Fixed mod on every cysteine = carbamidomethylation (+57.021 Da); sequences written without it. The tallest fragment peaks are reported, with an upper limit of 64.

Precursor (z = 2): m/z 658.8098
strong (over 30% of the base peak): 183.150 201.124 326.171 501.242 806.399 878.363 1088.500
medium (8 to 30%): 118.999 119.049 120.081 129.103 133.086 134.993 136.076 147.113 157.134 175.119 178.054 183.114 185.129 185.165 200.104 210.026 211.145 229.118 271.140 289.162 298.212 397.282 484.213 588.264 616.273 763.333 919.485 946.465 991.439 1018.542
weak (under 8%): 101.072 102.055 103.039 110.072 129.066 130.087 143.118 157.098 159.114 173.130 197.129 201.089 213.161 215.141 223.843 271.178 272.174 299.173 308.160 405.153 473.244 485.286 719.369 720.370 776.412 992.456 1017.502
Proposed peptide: EVPLDFDPDRN
Confidence: 99%
Modified residues: none; Calculated mass: 1315.6044 Da; Precursor error: +0.5 ppm; Matched intensity: 50%; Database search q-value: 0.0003; Organism: Saccharomyces cerevisiae
Matched peaks:
y4+	501.242
y9+	1088.500
y7+	878.363
int(PL-CO)	183.150
a2+	201.124
b3+	326.171
y6+	763.333
int(PL)	211.145
F immonium	120.081
int(PLDFD)	588.264
y8+	991.439
b2+	229.118
y2+	289.162
y5+	616.273
y4-NH3+	484.213
a1+	102.055
int(VP)	197.129
b3-H2O+	308.160

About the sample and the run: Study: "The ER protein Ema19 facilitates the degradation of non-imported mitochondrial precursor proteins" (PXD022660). Species listed for the study: Chlamydomonas reinhardtii and Saccharomyces cerevisiae. Sample conditions: material: cell lysate; medium: full medium with 2% glucose; extract: GFP-Trap co-immunoprecipitation, on-bead tryptic digest. Peptides were produced with trypsin as the protease. MS instrument: Q Exactive HF. The software merged each recognised isotope cluster into one peak at charge 1.